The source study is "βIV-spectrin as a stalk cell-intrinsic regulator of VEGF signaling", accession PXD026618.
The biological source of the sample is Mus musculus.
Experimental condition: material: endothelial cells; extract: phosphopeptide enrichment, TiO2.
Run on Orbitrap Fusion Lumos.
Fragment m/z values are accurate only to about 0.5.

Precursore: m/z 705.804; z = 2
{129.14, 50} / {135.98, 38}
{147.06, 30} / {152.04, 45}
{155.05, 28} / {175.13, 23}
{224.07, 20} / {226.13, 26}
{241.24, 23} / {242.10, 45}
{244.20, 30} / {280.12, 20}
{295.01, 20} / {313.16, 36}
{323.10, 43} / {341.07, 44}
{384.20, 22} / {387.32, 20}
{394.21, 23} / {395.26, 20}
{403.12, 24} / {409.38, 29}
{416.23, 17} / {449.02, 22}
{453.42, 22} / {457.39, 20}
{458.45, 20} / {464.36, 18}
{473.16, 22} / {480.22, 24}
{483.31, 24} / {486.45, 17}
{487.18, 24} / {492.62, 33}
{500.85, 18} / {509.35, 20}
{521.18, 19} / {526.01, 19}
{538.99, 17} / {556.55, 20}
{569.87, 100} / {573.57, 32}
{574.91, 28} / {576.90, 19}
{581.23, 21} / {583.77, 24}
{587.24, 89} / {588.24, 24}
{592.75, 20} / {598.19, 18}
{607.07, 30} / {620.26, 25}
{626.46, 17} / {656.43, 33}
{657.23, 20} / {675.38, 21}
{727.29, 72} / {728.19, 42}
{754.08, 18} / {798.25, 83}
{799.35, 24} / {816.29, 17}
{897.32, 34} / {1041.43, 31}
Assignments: {"147.06": "a2", "175.13": "y1 or b2", "244.20": "a3", "403.12": "y5", "416.23": "b5", "473.16": "y6-NH3", "487.18": "a6", "587.24": "y7", "588.24": "y7 13C", "727.29": "y9-H3PO4", "728.19": "y9-H3PO4 13C", "798.25": "y10-H3PO4", "799.35": "y10-H3PO4 13C", "897.32": "y11-H3PO4", "1041.43": "y13-H3PO4"}
Candidates: {"SSPGSVAAS[Phospho]PSGGGGR": "99%"}
PTMs: phosphorylation on S9
Matched intensity: 30%
Neutral mass: 1409.593 Da